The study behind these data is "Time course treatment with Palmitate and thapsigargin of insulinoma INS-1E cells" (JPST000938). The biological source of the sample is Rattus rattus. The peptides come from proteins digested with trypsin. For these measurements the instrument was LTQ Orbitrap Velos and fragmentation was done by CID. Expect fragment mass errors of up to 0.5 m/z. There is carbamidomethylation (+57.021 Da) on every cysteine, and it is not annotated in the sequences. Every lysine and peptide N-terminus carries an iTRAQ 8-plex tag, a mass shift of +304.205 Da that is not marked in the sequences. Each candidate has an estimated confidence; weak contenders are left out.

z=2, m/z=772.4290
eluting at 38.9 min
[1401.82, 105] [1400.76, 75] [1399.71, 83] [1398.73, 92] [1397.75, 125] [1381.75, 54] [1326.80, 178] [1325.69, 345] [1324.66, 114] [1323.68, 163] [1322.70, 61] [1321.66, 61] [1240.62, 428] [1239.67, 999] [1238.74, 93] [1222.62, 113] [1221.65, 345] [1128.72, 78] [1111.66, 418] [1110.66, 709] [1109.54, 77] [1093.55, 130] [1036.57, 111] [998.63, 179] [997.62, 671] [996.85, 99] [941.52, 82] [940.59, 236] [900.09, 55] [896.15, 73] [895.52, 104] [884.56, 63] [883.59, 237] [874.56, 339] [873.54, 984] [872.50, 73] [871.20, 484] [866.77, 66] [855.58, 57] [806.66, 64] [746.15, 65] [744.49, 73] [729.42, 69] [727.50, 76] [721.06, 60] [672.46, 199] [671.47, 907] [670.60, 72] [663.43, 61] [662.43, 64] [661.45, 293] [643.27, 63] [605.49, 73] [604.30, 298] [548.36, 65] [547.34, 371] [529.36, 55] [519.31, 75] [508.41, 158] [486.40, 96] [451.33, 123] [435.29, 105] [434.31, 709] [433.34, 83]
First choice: ELGGPDYGK
Est. probability: 99%
Formula: C55[13C]14H110N16[15N]2O21
Precursor mass error: -4.5 ppm
Share of listed intensity explained: 60%
Protein match: Pre-mRNA-splicing factor ISY1 homolog (Isy1, Q6AYB3)
Protein positions: 93-101
Precursor neutral mass: 1542.843 Da
Labelled peaks: b6 = 873.54, y3 = 671.47, b1 = 434.31, y8 = 1110.66, y7 = 997.62, y8 13C = 1111.66, b2 = 547.34, b6 13C = 874.56, b3 = 604.30, b4 = 661.45, y5 = 883.59, y6 = 940.59, y3 13C = 672.46, y7 13C = 998.63, y2 = 508.41, b8 = 1093.55, y1 = 451.33, b7 = 1036.57, b1 13C = 435.29, y1-H2O = 433.34, y6 13C = 941.52, a2 = 519.31, b3 13C = 605.49, b2 13C = 548.36, b4 13C = 662.43, y5 13C = 884.56, b6-H2O = 855.58, b2-H2O = 529.36